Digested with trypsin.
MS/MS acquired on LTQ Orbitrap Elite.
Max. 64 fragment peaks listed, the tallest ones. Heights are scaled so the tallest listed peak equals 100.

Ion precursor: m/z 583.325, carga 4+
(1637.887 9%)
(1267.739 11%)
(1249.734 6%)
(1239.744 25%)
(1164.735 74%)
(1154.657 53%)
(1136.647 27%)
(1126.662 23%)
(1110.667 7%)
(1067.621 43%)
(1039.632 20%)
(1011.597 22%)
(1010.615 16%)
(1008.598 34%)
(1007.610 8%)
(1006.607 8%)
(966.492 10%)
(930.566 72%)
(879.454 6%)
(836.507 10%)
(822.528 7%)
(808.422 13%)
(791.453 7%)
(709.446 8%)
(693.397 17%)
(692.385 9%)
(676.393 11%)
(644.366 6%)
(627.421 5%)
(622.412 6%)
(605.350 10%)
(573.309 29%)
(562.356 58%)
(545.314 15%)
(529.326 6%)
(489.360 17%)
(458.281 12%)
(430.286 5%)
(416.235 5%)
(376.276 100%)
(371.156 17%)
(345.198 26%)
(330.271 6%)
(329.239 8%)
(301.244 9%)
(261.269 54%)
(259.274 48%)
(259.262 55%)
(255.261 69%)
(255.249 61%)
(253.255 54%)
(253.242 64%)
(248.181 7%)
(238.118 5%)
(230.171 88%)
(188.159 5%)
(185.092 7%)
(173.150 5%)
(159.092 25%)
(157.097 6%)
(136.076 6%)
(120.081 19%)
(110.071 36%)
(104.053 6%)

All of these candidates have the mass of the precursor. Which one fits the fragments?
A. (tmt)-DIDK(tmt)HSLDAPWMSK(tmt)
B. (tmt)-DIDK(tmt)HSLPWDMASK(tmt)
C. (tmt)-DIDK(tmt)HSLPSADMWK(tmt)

Which one? C, (tmt)-DIDK(tmt)HSLPSADMWK(tmt). Matching b and y ions: 8 for A, 9 for B and 14 for C.

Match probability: 0.99
Explained peaks: y1+ 376.276, y2+ 562.356, y3+ 693.397, y4+ 808.422, y5+ 879.454, y6+ 966.492, b1+ 345.198, b2+ 458.281, b3+ 573.309, b4+ 930.566, b5+ 1067.621, b6+ 1154.657, b7+ 1267.739, b11+ 1637.887, b6-H2O+ 1136.647, b7-H2O+ 1249.734, a2+ 430.286, a3+ 545.314, a5+ 1039.632, a6+ 1126.662, a7+ 1239.744, internal-PSAD 371.156, imm(M) 104.053, imm(H) 110.071, imm(W) 159.092, intact tag 230.171